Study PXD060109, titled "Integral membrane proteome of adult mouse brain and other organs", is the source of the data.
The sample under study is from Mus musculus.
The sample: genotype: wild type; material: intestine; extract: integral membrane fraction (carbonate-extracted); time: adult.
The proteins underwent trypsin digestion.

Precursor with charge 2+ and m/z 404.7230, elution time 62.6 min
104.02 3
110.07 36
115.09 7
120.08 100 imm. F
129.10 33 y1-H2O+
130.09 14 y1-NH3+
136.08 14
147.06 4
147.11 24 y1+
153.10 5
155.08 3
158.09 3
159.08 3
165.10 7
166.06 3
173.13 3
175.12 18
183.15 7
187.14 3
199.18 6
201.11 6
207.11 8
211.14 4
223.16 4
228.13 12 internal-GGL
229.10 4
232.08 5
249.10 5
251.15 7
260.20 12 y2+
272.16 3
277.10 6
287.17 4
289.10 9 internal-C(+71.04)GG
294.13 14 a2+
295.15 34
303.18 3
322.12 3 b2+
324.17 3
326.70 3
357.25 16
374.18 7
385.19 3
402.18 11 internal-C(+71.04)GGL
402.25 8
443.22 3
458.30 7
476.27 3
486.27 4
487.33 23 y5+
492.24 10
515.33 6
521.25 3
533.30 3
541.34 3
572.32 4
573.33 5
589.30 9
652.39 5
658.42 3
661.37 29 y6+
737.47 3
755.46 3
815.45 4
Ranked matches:
1) FC(+71.04)GGLIK (0.90)
Chemical formula: C37H61N9O9S
Theoretical neutral mass: 807.4313 Da
Matched intensity: 46%
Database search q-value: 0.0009
Protein match: Electrogenic sodium bicarbonate cotransporter 1 (Slc4a4, O88343)
Location: 442-448
Order not fixed by the main ion series: G3-L5